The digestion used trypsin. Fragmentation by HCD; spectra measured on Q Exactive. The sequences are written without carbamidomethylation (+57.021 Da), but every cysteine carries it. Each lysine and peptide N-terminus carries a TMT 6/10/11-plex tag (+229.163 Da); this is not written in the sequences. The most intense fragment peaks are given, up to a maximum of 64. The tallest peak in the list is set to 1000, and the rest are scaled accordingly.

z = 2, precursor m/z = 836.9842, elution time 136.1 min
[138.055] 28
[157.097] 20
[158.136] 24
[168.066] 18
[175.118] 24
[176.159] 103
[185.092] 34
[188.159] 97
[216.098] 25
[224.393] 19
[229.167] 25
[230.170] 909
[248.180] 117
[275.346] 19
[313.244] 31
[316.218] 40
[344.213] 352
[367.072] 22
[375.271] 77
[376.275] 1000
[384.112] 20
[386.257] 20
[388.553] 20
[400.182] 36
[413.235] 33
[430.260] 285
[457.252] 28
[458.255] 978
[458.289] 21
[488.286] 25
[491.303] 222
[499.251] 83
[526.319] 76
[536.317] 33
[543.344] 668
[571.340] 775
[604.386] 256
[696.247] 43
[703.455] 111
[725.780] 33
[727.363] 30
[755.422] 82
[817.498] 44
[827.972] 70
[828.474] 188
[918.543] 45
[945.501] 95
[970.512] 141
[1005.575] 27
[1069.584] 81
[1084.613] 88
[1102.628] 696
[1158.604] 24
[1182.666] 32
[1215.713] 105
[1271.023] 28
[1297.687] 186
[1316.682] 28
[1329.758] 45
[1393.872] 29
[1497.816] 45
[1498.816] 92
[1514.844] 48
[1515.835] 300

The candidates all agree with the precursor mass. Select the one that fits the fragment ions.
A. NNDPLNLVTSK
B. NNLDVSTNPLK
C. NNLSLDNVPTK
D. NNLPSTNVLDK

Option: D; peptide: NNLPSTNVLDK. Matched ions (b and y): 6 for A, 8 for B, 8 for C and 18 for D.

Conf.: confident, 99%
Ion assignments: 376.28 y(1) | 491.30 y(2) | 604.39 y(3) | 703.46 y(4) | 817.50 y(5) | 918.54 y(6) | 1005.58 y(7) | 1102.63 y(8) | 1215.71 y(9) | 1329.76 y(10) | 344.21 b(1) | 458.26 b(2) | 571.34 b(3) | 755.42 b(5) | 970.51 b(7) | 1069.58 b(8) | 1182.67 b(9) | 1297.69 b(10) | 1084.61 y(8)-H2O | 316.22 a(1) | 430.26 a(2) | 543.34 a(3) | 827.97 prec-H2O^2 | 828.47 prec-NH3^2 | 157.10 PS-CO internal | 185.09 PS internal | 216.10 TN internal | 400.18 PSTN internal | 499.25 PSTNV internal | 230.17 whole tag